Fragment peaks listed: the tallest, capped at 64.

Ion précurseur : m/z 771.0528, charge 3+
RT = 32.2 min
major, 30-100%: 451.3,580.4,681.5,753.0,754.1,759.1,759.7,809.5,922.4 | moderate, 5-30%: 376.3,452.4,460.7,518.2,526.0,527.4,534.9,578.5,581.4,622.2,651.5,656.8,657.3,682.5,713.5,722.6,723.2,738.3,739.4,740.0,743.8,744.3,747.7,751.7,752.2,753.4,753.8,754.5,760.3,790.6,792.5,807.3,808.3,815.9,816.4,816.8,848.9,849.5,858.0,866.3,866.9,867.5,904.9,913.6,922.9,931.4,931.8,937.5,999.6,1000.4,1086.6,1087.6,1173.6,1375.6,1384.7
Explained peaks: b1 at 376.3, y1 at 451.3, y1 13C at 452.4, b9-H2O++ at 534.9, b10-H2O++ at 578.5, y2 at 580.4, y2 13C at 581.4, b4 at 651.5, y9++ at 656.8, y3 at 681.5, y3 13C at 682.5, b13++ at 752.2, y4-NH3 at 792.5, y4 at 809.5, b14++ at 815.9, y5 at 937.5, b8 at 999.6, b9 at 1086.6, b9 13C at 1087.6, b10 at 1173.6
Interpretation: (tmtpro)-ASTSSSSSSSSNQQTEK(tmtpro) - 0.99
Mods: a TMTpro tag on the N-terminus and a TMTpro tag on K17 | Formula: C79[13C]14H157N23[15N]4O40 | Precursor mass error: -2.9 ppm | Intensity explained: 38% | Backbone bonds with an ion: 10 of 16 | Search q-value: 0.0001 | Protein match: Ubiquitin-conjugating enzyme E2 E1 (UBE2E1, P51965) | Position in protein: 8-24 | Measured neutral mass: 2310.137 Da

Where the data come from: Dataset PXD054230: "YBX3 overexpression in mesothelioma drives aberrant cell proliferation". The biological source of the sample is Homo sapiens. OOPS (AGPC phase partition) interfaces and inputs solubilised in RapiGest, reduced, alkylated, trypsin digested, TMTpro labelled, high-pH reverse-phase fractionated; nano-LC C18 on Orbitrap Eclipse, DDA with TMT MS2/MS3. Sample details: material: cultured cells; mixed conditions: mesothelioma patient-derived cell lines 7T, 8T, 13T and healthy primary control cells. The sample was digested using trypsin. Precursors were fragmented using CID. Fragments were measured at unit resolution, so match them within 0.5 m/z.